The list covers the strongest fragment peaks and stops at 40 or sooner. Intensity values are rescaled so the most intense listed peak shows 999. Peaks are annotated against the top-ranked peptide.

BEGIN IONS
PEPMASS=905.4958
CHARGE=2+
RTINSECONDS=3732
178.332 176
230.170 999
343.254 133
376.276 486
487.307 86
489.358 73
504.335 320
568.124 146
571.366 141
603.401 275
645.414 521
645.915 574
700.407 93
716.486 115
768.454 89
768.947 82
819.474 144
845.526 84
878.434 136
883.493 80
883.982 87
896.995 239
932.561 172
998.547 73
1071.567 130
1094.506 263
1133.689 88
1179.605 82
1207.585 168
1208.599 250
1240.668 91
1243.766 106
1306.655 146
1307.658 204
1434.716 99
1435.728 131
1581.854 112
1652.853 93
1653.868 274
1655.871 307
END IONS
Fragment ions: 376.276 [y1+ +K(+229.16)]; 504.335 [y2+ +Q]; 603.401 [y3+ +V]; 716.486 [y4+ +L]; 845.526 [y5+ +E]; 932.561 [y6+ +S]; 645.414 [y7++ +K(+229.16)]; 768.454 [y9++ +MD]; 878.434 [b5+]; 1094.506 [b7+ +SE]; 1207.585 [b8+ +L]; 1306.655 [b9+ +V]; 1434.716 [b10+ +Q]; 487.307 [y2-NH3+]; 230.170 [cleaved tag]; 645.915 [y7++ isotope]; 1307.658 [b9+ isotope]; 1435.728 [b10+ isotope]
Top hit: (+42.01)-MTMDK(+229.16)SELVQK(+229.16) - 99%
Mods: acetylation on the N-terminus, a TMT 6/10/11-plex tag on K5 and a TMT 6/10/11-plex tag on K11; Molecular formula: C72[13C]8H138N16[15N]2O24S2; Precursor mass error: -0.6 ppm; Explained intensity: 62%; Bonds covered: 8 of 10; Neutral mass: 1808.977 Da
Further peaks fit a co-eluting peptide: (+229.16)-ILDEIEEHNIK(+229.16)/2 at m/z 906.02, with 489.358 [y2+]; 571.366 [b3+]; 700.407 [b4+]; 998.547 [y6+]; 1240.668 [y8+]

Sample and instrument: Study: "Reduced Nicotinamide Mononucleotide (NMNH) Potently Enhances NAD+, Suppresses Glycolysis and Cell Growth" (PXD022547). Biological source: Homo sapiens. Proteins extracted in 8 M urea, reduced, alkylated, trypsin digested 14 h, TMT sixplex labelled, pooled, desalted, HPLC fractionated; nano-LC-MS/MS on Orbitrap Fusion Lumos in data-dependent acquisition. Proteins were proteolysed with trypsin. Fragment spectra were generated by HCD and measured on Orbitrap Fusion Lumos.